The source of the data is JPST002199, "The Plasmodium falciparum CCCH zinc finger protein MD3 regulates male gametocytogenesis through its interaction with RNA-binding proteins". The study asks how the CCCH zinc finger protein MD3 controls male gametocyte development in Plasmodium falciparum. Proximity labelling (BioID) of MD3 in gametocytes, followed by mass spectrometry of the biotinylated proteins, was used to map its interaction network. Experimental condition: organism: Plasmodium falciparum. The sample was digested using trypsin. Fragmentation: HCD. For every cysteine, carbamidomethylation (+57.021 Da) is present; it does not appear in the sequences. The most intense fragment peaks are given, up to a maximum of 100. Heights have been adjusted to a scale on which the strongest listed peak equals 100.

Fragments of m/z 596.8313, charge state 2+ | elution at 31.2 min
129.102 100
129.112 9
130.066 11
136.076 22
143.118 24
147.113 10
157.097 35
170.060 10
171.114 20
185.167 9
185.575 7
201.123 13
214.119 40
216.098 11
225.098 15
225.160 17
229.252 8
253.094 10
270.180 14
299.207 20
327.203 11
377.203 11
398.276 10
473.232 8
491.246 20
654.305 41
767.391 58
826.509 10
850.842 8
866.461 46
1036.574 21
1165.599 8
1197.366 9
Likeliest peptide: GVGLVLYNTEK
Reliability: 0.99
Monoisotopic mass: 1191.6499 Da
Precursor mass error: -1.6 ppm
Bond coverage: 8 of 10
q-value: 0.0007
Neutral mass: 1191.648 Da
Specificity: one end was not made by the enzyme
Residues whose order the peaks leave open: G1-V2, T9-E10
Peak identities: a2 (129.102), y6 (767.391), y7 (866.461), y5 (654.305), b3 (214.119), b2 (157.097), internal-GL-CO (143.118), Y immonium (136.076), y9 (1036.574), internal-GL (171.114), a4 (299.207), y4 (491.246), internal-VGL (270.180), internal-NT (216.098), y3 (377.203), b4 (327.203), y1 (147.113), y4-H2O (473.232)